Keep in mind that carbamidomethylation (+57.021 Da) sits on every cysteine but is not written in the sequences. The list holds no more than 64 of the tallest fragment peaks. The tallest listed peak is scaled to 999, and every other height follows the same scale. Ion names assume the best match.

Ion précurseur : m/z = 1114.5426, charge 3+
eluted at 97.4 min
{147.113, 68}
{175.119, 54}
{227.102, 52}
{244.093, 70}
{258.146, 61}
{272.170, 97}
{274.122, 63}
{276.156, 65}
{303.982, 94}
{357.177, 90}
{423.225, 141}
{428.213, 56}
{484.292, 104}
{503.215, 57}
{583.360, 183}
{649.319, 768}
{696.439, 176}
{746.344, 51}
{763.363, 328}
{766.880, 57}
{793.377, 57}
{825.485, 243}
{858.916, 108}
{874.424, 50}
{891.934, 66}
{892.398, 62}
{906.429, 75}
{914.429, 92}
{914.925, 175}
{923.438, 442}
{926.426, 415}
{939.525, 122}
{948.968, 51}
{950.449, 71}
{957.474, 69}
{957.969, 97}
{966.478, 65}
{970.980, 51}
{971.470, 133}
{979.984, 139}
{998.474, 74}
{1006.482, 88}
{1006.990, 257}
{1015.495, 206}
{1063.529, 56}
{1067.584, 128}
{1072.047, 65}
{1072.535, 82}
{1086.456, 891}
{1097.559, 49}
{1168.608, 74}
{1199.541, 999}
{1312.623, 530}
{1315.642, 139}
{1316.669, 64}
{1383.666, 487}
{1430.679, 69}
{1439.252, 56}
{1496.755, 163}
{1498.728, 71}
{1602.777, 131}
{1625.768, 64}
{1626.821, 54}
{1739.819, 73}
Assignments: 147.113 = y1+ +K; 276.156 = y2+ +E; 423.225 = y3+ +F; 649.319 = y5+ +PE; 763.363 = y6+ +N; 926.426 = y7+ +Y; 1086.456 = y8+ +C; 1199.541 = y9+ +L; 1312.623 = y10+ +I; 1383.666 = y11+ +A; 1496.755 = y12+ +L; 1739.819 = y14+ +NE; 484.292 = b4+; 583.360 = b5+ +V; 696.439 = b6+ +L; 825.485 = b7+ +E; 939.525 = b8+ +N; 1067.584 = b9+ +Q; 1430.679 = b12+ +TM[+15.9949]D; 1602.777 = b14+ +TA; 858.916 = b15++ +N; 923.438 = b16++ +E; 979.984 = b17++ +L; 1015.495 = b18++ +A; 1072.047 = b19++ +I; 258.146 = y2-H2O+; 746.344 = y6-NH3+; 793.377 = b14-NH3++; 914.429 = b16-H2O++; 914.925 = b16-NH3++; 970.980 = b17-H2O++; 971.470 = b17-NH3++; 1006.482 = b18-H2O++; 1006.990 = b18-NH3++; 1063.529 = b19-NH3++; 227.102 = internal PE; 244.093 = internal EN; 274.122 = internal LC; 357.177 = internal LEN; 428.213 = internal ANEL; 503.215 = internal PEFE
Assignment: IRVDVLENQTM[+15.9949]DTANELAILCYNPEFEK
Probability: 0.99
Chemical formula: C144H229N37O50S2 | Monoisotopic mass: 3340.5955 Da | Matched intensity: 84% | Bonds covered: 20 of 27 | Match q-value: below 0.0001

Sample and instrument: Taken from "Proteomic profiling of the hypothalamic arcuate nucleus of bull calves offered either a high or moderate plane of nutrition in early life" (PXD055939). The sample is from Bos taurus. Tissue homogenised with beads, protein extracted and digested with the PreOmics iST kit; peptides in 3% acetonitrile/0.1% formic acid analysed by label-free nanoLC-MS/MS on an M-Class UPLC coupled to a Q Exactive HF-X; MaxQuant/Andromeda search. The peptides come from proteins digested with trypsin. Fragmentation was done with HCD.